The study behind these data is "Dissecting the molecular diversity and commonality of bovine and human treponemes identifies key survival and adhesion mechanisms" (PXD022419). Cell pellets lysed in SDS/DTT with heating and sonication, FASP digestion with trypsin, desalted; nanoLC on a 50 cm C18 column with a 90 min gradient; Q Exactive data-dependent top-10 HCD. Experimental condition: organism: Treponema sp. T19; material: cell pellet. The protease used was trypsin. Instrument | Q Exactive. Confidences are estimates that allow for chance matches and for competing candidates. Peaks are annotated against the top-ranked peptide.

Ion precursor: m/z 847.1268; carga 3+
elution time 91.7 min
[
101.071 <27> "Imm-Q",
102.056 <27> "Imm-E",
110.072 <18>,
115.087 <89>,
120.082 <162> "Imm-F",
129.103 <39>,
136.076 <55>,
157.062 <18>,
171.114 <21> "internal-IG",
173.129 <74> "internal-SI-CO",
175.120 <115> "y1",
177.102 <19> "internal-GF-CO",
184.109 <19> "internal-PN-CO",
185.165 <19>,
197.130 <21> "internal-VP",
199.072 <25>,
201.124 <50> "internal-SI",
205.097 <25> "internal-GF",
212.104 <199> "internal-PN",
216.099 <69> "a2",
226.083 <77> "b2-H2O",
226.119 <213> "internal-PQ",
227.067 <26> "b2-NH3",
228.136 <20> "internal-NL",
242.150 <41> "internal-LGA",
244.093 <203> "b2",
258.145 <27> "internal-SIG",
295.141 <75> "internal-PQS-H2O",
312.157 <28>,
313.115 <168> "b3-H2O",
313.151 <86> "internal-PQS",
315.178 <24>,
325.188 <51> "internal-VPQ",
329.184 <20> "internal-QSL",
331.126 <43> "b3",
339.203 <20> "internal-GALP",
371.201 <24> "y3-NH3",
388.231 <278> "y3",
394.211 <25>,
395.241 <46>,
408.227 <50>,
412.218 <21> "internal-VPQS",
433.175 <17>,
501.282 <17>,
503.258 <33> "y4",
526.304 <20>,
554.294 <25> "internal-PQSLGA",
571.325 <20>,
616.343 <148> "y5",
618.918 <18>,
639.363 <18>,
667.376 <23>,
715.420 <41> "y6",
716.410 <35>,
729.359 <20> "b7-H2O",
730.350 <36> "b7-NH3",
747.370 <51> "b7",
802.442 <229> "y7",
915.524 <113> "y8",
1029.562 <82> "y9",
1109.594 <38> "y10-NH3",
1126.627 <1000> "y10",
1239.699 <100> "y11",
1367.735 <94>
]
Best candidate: NESIGFVPQSLGALPNLSVLDNVR [very high]
Modified residues: none | Chemical formula: C112H183N31O36 | Calculated monoisotopic mass: 2538.3442 Da | Matched intensity: 86% | Bond coverage: 13 of 23 | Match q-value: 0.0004 | Precursor neutral mass: 2538.359 Da